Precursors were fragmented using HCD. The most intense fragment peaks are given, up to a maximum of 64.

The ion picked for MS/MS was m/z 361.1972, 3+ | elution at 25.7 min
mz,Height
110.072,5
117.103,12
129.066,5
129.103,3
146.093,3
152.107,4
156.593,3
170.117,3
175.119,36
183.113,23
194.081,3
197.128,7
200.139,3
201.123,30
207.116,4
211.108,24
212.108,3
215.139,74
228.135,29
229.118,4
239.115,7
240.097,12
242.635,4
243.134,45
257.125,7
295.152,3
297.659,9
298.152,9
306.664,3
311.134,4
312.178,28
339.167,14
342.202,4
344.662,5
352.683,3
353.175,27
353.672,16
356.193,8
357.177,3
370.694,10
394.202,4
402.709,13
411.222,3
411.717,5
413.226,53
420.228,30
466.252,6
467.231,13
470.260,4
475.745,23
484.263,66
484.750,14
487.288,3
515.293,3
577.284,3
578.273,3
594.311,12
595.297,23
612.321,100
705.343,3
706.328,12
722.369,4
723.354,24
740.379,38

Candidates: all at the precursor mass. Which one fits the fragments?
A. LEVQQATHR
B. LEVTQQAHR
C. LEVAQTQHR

A. Matched ions (b and y): 16 for A, 9 for B and 9 for C.

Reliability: secure, 99%
Fragment annotation: 612.32 -> y5, 215.14 -> a2, 484.26 -> y4, 413.23 -> y3, 243.13 -> b2, 740.38 -> y6, 175.12 -> y1, 420.23 -> y7++, 201.12 -> internal EV-CO, 228.14 -> internal VQ, 312.18 -> y2, 211.11 -> internal EV-H2O, 723.35 -> y6-NH3, 475.75 -> y8-H2O++, 595.30 -> y5-NH3, 339.17 -> internal EVQ-H2O, 484.75 -> y8++, 594.31 -> y5-H2O, 370.69 -> y6++, 298.15 -> y5-NH3++, 297.66 -> y5-H2O++, 356.19 -> internal VQQ, 257.13 -> internal QQ, 239.12 -> internal TH, 466.25 -> y4-H2O, 411.72 -> y7-NH3++, 110.07 -> immonium H, 242.64 -> y4++, 342.20 -> b3, 470.26 -> b4, 722.37 -> y6-H2O, 229.12 -> internal EV, 207.12 -> y3++, 357.18 -> internal EVQ, 295.15 -> y2-NH3, 200.14 -> internal VQ-CO, 306.66 -> y5++, 156.59 -> y2++, 411.22 -> y7-H2O++